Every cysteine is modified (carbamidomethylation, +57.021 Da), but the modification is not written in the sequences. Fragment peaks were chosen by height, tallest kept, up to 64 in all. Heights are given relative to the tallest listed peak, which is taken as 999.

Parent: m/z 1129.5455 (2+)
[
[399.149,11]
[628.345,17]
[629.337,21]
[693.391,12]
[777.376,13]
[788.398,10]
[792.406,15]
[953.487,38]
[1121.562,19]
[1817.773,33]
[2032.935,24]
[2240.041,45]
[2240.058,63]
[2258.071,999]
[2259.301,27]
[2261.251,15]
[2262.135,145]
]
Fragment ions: 788.40 = y6 | 1817.77 = y15 | 693.39 = b6 | 953.49 = b8 | 1121.56 = b10-H2O | 2258.07 = precursor
Peptide candidates: {"LITLHDMESVDSEYYSSLR": "60%", "something else": "40%"}

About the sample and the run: The sample was taken from Mus musculus. Protease: trypsin. The measurements used Q Exactive HF as the mass spectrometer and CID for fragmentation.